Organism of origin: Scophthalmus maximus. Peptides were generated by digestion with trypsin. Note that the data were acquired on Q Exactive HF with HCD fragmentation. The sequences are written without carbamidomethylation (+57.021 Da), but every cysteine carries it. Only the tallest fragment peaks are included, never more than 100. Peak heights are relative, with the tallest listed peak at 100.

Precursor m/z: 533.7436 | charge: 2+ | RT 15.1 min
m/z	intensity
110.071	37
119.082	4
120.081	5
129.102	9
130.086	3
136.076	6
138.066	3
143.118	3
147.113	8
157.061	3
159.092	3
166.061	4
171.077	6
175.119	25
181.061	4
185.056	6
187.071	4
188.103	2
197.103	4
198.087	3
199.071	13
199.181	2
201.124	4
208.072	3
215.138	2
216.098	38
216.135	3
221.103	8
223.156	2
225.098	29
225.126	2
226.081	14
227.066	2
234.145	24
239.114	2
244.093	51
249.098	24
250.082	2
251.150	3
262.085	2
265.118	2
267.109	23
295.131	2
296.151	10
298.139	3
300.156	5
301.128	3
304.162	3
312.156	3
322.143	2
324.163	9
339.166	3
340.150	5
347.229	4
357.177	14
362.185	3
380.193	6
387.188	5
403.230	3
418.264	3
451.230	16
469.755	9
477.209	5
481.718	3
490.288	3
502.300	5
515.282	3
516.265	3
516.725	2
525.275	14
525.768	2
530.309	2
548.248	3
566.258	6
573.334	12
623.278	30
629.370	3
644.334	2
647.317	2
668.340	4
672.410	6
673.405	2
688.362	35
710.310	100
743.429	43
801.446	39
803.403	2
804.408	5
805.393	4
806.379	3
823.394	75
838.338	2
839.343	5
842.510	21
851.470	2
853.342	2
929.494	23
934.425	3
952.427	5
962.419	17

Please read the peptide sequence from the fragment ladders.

For the precursor at m/z 533.7436 in charge state 2+, the neutral mass is 1065.473 Da.

Starting from water plus a proton (19.018), the y series reads from the C-terminus:
y1 175.119: +156.101 = R
y2 304.162: +129.043 = E
y3 451.230: +147.068 = F
y4 566.258: +115.028 = D
y5 623.278: +57.020 = G
y6 710.310: +87.032 = S
y7 823.394: +113.084 = L/I
Difference between MH+ and the last y ion: 243.09 = a gap that fits D + Q, or E + N, or G + W (order open)

The b series is read from the N-terminus and starts from a proton (1.007):
b2 244.093: +243.086 = a gap that fits D + Q, or E + N, or G + W (order open)
b3 357.177: +113.084 = L/I

Together the steps give <gap 243.086>LSGDFER, with each open stretch written as its mass. L is written for L/I.

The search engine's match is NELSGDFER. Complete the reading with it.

NE accounts for the 243.086 gap (calc. 243.086).
The peptide's calculated mass is 1065.473 Da.

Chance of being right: 99%
Fragment ions: 175.119 is y1, 304.162 is y2, 451.230 is y3, 566.258 is y4, 623.278 is y5, 710.310 is y6, 823.394 is y7, 244.093 is b2, 357.177 is b3, 548.248 is y4-H2O, 934.425 is y8-H2O, 226.081 is b2-H2O, 227.066 is b2-NH3, 339.166 is b3-H2O, 340.150 is b3-NH3, 216.098 is a2, 201.124 is internal-LS, 387.188 is internal-ELSG, 120.081 is imm(F)
Likely interfering peptide: EHIDAVLDR (2+), giving 267.109 is b2, 380.193 is b3, 403.230 is y3, 502.300 is y4, 573.334 is y5, 688.362 is y6, 801.446 is y7